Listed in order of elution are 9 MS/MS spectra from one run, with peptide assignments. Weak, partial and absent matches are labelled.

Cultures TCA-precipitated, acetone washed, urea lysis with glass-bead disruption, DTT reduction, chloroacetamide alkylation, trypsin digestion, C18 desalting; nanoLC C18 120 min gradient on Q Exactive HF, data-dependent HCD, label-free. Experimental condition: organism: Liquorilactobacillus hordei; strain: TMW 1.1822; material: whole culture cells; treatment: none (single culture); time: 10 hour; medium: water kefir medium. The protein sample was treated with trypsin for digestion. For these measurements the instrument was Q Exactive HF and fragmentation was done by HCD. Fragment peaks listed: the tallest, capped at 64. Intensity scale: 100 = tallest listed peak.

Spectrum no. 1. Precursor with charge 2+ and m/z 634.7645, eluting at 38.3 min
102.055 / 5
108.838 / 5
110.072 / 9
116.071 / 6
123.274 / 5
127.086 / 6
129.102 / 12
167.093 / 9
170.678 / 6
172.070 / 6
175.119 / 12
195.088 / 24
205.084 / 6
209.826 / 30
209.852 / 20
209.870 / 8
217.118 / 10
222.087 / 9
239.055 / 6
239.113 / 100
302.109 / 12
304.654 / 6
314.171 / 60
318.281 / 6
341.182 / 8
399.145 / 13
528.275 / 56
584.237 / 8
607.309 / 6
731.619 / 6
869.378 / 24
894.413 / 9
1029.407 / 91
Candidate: THC(cam)SFEMAER at M+1
How sure: 65%
Fragment matches:
Imm-E	102.055
Imm-H	110.072
y1	175.119
b2	239.113
b3	399.145
y7	869.378
y8	1029.407

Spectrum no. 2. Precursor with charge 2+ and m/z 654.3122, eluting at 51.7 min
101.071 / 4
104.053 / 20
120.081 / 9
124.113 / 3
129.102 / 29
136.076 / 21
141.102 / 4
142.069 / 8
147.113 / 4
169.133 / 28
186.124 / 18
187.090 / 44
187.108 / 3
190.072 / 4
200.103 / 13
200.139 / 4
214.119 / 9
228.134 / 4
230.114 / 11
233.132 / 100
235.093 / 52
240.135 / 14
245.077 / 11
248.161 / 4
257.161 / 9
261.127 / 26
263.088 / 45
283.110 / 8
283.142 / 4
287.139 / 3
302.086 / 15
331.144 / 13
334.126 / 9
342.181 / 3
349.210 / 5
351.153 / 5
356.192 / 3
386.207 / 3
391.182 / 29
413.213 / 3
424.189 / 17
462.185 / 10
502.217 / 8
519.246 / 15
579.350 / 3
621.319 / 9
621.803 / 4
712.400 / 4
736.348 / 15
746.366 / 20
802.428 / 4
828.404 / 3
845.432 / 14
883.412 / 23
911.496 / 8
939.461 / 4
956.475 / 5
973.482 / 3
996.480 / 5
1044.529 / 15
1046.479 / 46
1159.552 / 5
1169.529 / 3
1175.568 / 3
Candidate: MMAQVNIQKED at M+1
How sure: 99%
Intensity explained: 34%; Backbone bonds with an ion: 8 of 10
Fragment matches:
Imm-Q	101.071
Imm-M	104.053
a2	235.093
b2-H2O	245.077
b2	263.088
internal MAQ	331.144
b3	334.126
internal NIQ	356.192
y3	391.182
internal AQVN	413.213
b4	462.185
y4-NH3	502.217
y4	519.246
y6	746.366
y7-NH3	828.404
y7	845.432
y8-NH3	956.475
y8	973.482
b9	1044.529
y10	1175.568

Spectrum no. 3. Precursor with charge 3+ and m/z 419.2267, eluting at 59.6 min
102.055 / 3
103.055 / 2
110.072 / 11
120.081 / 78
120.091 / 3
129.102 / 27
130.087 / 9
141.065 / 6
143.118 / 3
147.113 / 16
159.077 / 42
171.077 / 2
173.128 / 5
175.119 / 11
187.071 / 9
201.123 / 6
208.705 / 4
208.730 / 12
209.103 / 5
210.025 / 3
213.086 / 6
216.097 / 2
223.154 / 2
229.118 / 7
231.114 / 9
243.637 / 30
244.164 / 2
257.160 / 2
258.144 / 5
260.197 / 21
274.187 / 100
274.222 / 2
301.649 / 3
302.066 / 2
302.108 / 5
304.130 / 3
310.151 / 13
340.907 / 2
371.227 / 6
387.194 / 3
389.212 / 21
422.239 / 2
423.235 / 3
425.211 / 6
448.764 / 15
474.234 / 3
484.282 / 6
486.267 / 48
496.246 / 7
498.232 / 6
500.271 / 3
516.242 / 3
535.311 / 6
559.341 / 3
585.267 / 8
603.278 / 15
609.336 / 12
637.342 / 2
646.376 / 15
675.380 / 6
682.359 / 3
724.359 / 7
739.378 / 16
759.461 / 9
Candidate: DATAHISGIELK at M+1
How sure: 99%
Intensity explained: 30%; Backbone bonds with an ion: 8 of 11; Protein: Dipeptidase PepV (BSQ49_08040, A0A3Q8CKJ9)
Fragment matches:
Imm-E	102.055
Imm-H	110.072
y1-H2O	129.102
y1-NH3	130.087
y1	147.113
a2	159.077
b2	187.071
internal ISG	258.144
y2	260.197
internal TAH	310.151
y3-H2O	371.227
internal TAHI	423.235
y8++	448.764
y9++	484.282
y5	559.341
y6	646.376
y7	759.461

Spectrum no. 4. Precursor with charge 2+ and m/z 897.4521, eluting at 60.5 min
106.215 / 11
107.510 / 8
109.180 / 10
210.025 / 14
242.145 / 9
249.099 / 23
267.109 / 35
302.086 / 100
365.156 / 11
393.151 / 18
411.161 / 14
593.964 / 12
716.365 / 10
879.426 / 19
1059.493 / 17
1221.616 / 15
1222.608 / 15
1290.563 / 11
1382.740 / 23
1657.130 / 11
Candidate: EHGSPLLYYTQQQTK at M+1
How sure: 60%
Fragment matches:
b2-H2O	249.099
b2	267.109
b4-H2O	393.151
b4	411.161
b7-H2O	716.365
b8-H2O	879.426
y8	1059.493
y11	1382.740

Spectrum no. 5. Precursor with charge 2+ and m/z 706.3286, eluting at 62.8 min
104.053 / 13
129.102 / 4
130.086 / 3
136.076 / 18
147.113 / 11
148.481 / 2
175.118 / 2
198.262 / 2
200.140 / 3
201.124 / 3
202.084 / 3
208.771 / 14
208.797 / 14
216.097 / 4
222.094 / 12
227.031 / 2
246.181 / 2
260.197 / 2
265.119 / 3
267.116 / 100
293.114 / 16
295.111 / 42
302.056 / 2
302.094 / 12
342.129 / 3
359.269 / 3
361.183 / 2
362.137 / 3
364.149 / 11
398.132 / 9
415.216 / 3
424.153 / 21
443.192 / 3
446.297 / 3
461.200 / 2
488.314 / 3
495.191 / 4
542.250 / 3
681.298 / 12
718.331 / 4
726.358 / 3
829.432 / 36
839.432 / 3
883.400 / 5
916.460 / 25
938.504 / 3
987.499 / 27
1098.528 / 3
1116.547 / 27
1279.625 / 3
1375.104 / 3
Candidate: MYEASPEDEVLK at M+1
How sure: 99%
Intensity explained: 74%; Backbone bonds with an ion: 9 of 11
Fragment matches:
Imm-M	104.053
y1-H2O	129.102
y1-NH3	130.086
Imm-Y	136.076
y1	147.113
y2	260.197
internal YE-CO	265.119
a2	267.116
internal YE	293.114
b2	295.111
internal PED	342.129
y3	359.269
internal YEA	364.149
y7++	415.216
b3	424.153
y4	488.314
b4	495.191
y7	829.432
y8	916.460
y9	987.499
y10-H2O	1098.528
y10	1116.547
y11	1279.625

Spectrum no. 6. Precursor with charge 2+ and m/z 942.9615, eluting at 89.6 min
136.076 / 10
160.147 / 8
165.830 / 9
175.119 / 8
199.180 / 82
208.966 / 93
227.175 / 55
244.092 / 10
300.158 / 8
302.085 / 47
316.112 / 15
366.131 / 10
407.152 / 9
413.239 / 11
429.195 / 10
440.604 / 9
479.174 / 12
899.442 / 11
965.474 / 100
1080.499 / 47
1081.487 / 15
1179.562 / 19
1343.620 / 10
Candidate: IIADEYVDPEFGTGMVK at M+1
How sure: 90%
Intensity explained: 59%; Backbone bonds with an ion: 5 of 16; Protein: Valine--tRNA ligase (valS, A0A3Q8CCW3)
Fragment matches:
Imm-Y	136.076
a2	199.180
b2	227.175
internal ADE	316.112
b4	413.239
internal IADE	429.195
internal ADEY	479.174
y9	965.474
y10	1080.499
y11	1179.562

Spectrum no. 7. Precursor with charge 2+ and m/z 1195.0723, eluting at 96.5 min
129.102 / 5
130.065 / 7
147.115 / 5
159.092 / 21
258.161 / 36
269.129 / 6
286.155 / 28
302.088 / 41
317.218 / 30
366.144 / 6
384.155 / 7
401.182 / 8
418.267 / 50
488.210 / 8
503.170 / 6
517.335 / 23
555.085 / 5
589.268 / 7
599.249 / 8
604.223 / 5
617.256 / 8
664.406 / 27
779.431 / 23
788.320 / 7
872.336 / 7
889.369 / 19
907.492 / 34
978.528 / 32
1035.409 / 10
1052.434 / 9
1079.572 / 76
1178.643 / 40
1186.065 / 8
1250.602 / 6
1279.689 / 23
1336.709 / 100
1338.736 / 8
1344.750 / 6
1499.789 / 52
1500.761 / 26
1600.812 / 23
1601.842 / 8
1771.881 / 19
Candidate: WVDSEGNTYGTVTAQDFVTGLK at M+1
How sure: 99%
Intensity explained: 78%; Backbone bonds with an ion: 18 of 21; Protein: Peptide-binding protein (BSQ49_05390, A0A3S6QP48)
Fragment matches:
y1-H2O	129.102
y1	147.115
Imm-W	159.092
a2	258.161
b2	286.155
y3	317.218
b3	401.182
y4	418.267
b4	488.210
y5	517.335
b5-H2O	599.249
b5	617.256
y6	664.406
y7	779.431
b7	788.320
b8-NH3	872.336
b8	889.369
y8	907.492
y9	978.528
b9-NH3	1035.409
b9	1052.434
y10	1079.572
y11	1178.643
parent-NH3++	1186.065
y12	1279.689
y13	1336.709
y15	1600.812
y17	1771.881

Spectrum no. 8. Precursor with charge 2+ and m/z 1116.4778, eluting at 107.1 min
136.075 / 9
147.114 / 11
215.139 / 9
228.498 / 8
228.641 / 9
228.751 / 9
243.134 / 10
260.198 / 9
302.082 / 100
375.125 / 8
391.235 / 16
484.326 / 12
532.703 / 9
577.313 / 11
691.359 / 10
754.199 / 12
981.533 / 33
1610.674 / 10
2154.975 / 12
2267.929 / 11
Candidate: FNNGTSETEMENWNWMLK at M+1
How sure: 55%
Not ruled out: FNN(deam)GTSETEMENWNWMLK (prob. 25%); FN(deam)NGTSETEMENWNWMLK (prob. 5%)
A deamidated peptide is hard to tell from a heavier isotope of the unmodified one.
Protein: serine-type D-Ala-D-Ala carboxypeptidase (BSQ49_10235, A0A3Q8CZ66)
Fragment matches under the best match:
y1	147.114
y2	260.198
y3	391.235
y4	577.313
y5	691.359
y12	1610.674

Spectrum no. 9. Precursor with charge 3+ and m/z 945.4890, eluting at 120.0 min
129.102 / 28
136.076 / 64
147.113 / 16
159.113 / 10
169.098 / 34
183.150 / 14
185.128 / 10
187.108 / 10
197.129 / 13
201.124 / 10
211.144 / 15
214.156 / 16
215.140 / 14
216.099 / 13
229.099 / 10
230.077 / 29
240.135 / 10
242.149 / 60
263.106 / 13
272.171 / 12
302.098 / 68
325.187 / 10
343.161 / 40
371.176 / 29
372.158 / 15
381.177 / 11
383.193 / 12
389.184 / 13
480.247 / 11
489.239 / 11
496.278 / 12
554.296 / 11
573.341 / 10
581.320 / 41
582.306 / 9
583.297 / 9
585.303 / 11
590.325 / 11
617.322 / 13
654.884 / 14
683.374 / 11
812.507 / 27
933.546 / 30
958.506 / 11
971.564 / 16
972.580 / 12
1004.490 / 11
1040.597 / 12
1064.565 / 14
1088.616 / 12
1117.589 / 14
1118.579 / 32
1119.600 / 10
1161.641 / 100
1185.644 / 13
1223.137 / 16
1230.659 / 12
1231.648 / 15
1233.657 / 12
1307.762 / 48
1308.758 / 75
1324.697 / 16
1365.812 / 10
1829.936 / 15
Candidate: QLM(ox)PIYDKPMIYYPMSTLMLAGIK at M+1
How sure: 90%
Intensity explained: 37%; Backbone bonds with an ion: 8 of 23; Protein: Glucose-1-phosphate thymidylyltransferase (BSQ49_04010, A0A3Q8C975)
Fragment matches:
y1-H2O	129.102
Imm-Y	136.076
y1	147.113
y3++	159.113
a2	214.156
b2	242.149
b3-CH4SO	325.187
b3-H2O	371.176
b3-NH3	372.158
b3	389.184
y11++	581.320
y9	933.546
y10	1064.565
y11	1161.641
y21++	1223.137
y12	1324.697